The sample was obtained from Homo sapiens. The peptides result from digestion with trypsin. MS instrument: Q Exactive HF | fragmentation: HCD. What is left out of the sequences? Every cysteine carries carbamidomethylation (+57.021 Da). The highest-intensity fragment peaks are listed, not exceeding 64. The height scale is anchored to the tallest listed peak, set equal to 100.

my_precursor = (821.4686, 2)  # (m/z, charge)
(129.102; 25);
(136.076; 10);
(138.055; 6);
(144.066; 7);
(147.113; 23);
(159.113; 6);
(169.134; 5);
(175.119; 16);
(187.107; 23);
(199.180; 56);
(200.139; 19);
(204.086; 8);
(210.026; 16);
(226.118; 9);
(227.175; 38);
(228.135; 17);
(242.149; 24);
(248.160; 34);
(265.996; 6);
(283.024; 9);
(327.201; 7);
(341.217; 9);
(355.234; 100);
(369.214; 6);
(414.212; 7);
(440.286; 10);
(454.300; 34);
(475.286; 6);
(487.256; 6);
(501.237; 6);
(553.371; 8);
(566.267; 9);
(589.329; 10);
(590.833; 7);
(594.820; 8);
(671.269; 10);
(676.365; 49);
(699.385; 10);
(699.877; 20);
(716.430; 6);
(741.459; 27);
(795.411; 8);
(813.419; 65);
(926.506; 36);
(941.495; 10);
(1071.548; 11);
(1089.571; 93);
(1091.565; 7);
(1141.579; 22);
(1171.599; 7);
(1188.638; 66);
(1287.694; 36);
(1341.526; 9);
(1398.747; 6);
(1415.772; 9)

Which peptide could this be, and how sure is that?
{"LLQVVYLHSNNITK": "99%"}

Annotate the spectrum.
- 129.10: y1-H2O
- 136.08: imm Y
- 147.11: y1
- 199.18: a2
- 200.14: QV-CO internal
- 227.18: b2
- 228.14: QV internal
- 242.15: LQ internal
- 248.16: y2
- 327.20: QVV internal
- 341.22: LQV internal
- 355.23: b3
- 414.21: YLH internal
- 440.29: LQVV internal
- 454.30: b4
- 475.29: y4
- 553.37: b5
- 589.33: y5
- 594.82: y10++
- 676.37: y6
- 699.39: y12-H2O++
- 699.88: y12-NH3++
- 716.43: b6
- 795.41: y7-H2O
- 813.42: y7
- 926.51: y8
- 1071.55: y9-H2O
- 1089.57: y9
- 1171.60: y10-NH3
- 1188.64: y10
- 1287.69: y11
- 1398.75: y12-NH3
- 1415.77: y12